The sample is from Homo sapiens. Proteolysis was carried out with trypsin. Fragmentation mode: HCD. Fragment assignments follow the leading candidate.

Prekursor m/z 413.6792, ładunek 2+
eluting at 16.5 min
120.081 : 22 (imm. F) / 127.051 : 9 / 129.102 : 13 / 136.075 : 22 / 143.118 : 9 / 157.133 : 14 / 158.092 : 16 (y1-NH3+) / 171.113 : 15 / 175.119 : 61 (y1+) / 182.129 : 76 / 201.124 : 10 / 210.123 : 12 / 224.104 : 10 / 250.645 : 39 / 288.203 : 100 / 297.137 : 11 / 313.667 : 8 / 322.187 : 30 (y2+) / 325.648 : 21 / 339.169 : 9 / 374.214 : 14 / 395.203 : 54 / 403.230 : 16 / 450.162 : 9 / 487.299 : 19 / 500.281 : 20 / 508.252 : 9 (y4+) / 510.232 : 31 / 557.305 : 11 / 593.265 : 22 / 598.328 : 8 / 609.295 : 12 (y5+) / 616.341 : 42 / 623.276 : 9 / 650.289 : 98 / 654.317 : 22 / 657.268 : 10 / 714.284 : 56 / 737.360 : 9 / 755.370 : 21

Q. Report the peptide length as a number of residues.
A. 7 residues.

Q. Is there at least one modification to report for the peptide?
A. Yes, it bears carbamidomethylation on C2.

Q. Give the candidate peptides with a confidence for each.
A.
#1 GC(cam)TADFR - 95%

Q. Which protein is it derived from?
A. Vesicular integral-membrane protein VIP36 (LMAN2, Q12907), residues 201 to 207.

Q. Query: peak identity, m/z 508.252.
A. At m/z 508.252 the ion is y4+, which denotes the last 4 residues (ADFR), charge 1+.

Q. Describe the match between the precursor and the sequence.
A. A theoretical m/z of 413.6792 puts the error at -0.1 ppm.